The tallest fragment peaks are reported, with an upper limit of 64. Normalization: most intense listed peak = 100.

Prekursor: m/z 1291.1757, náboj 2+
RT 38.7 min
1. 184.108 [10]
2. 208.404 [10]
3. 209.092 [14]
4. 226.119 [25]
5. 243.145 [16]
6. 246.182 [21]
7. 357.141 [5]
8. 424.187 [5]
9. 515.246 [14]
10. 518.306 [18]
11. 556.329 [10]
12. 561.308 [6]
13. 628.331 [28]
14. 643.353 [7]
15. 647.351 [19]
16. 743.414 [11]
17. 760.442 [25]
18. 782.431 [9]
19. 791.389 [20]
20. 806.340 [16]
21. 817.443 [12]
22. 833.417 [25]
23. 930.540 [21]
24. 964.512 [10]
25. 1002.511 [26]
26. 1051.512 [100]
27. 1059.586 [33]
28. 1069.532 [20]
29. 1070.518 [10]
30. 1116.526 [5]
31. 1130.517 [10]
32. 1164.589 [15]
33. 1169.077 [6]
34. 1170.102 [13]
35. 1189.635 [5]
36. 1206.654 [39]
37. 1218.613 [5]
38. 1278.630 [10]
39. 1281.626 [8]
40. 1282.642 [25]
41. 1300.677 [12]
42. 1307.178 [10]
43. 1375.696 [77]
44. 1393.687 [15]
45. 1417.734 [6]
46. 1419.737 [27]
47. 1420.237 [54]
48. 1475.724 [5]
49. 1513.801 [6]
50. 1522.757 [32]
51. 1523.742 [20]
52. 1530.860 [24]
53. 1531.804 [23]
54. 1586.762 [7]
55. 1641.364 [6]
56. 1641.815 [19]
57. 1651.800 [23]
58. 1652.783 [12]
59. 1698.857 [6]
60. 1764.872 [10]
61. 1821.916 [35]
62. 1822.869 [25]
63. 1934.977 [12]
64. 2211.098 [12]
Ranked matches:
#1 NKKFELGLEFPNLPYYID[-18.0106]GDVK, weak
#2 NKKFELGLEFPNLPYYIDGD[-18.0106]VK, weak
These differ only in where the modification sits.
From protein: Glutathione S-transferase class-mu 26 kDa isozyme (P08515)
Neutral mass: 2580.337 Da
Ions assigned (best match): 226.119 [b2-NH3+] | 243.145 [b2+] | 246.182 [y2+] | 424.187 [int(PYY)] | 515.246 [y5+] | 518.306 [b4+] | 628.331 [y6+] | 643.353 [b11-H2O++] | 647.351 [b5+] | 743.414 [b6-NH3+] | 760.442 [b6+] | 791.389 [y7+] | 817.443 [b7+] | 930.540 [b8+] | 1051.512 [y9+] | 1059.586 [b9+] | 1164.589 [y10+] | 1170.102 [y20++] | 1189.635 [b10-NH3+] | 1206.654 [b10+] | 1278.630 [y11+] | 1282.642 [precursor-NH3++] | 1375.696 [y12+] | 1417.734 [b12+] | 1513.801 [b13-NH3+] | 1522.757 [y13+] | 1530.860 [b13+] | 1651.800 [y14+] | 1764.872 [y15+] | 1821.916 [y16+] | 1934.977 [y17+] | 2211.098 [y19+]

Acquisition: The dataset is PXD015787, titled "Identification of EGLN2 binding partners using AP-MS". Sample: Homo sapiens. Experimental condition: material: cell lysate GST pull-down; extract: GST affinity purification, tryptic peptides. Protein digestion was performed with trypsin. Spectra were acquired by HCD fragmentation; the instrument was Q Exactive.